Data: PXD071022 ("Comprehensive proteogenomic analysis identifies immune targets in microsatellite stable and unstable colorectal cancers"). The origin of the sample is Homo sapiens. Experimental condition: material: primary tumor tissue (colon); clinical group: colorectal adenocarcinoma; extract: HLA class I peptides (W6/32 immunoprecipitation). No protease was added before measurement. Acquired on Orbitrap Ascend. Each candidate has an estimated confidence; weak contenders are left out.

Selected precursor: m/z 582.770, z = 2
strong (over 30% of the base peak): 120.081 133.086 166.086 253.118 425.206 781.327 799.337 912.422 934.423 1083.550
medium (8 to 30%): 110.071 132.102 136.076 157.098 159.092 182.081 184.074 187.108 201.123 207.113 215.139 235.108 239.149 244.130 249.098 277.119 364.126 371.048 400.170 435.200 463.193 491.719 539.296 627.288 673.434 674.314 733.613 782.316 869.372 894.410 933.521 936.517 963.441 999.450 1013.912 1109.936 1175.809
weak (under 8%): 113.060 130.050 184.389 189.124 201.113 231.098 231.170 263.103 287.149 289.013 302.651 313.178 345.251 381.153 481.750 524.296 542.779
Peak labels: F immonium 120.08, y2 253.12, b7 799.34, b8 912.42, y1 166.09, b7-H2O 781.33, b7-NH3 782.32, internal-IS 201.12, b9 999.45, b9-NH3 2+ 491.72, b5 627.29, b4-NH3 463.19, b7 2+ 400.17, b8-H2O 894.41, H immonium 110.07, b2-NH3 249.10, b3-NH3 364.13, y2-H2O 235.11, b3 381.15
Leading candidate: QHDVFGDISF 99%
Molecular formula: C53H73N13O17
Calculated mass: 1163.5247 Da
Matched intensity: 52%
Cleavages seen: 5 of 9
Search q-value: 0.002
From protein: Cdc42 effector protein 3 (CDC42EP3, Q9UKI2)
Location: 49-58
Organism: Homo sapiens
Precursor neutral mass: 1163.525 Da